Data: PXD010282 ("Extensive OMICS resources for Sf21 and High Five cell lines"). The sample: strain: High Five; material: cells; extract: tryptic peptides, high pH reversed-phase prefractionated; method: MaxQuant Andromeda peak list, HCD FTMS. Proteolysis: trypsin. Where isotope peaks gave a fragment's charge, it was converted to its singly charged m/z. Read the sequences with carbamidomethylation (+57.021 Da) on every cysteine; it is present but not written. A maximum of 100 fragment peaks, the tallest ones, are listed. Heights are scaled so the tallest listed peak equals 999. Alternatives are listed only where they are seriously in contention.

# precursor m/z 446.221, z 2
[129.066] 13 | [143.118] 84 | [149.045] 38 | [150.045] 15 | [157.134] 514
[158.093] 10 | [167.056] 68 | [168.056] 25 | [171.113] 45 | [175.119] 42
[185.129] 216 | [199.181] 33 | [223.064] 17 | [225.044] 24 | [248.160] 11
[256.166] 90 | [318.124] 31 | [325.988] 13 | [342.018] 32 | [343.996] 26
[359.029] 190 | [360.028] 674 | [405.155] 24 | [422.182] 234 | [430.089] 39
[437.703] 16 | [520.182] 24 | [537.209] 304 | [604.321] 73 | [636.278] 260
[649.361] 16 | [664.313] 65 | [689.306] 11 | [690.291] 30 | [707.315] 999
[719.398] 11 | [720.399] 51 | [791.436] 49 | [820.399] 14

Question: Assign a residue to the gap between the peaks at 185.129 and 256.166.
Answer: The gap equals 71.037 and corresponds to alanine (A), which has a residue mass of 71.037.

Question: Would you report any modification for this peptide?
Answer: No reportable modification.

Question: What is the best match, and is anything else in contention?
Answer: AIAVDSCR (99%)

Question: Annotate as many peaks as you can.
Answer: 175.119 (y1), 422.182 (y3), 537.209 (y4), 636.278 (y5), 707.315 (y6), 820.399 (y7), 185.129 (b2), 256.166 (b3), 158.093 (y1-NH3), 318.124 (y2-NH3), 405.155 (y3-NH3), 520.182 (y4-NH3), 689.306 (y6-H2O), 690.291 (y6-NH3), 157.134 (a2), 143.118 (internal-AV-CO), 171.113 (internal-AV)

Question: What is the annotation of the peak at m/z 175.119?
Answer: The annotation at m/z 175.119 is y1, which stands for the last residue (R), charge 1+.

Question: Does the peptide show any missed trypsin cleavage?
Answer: None present.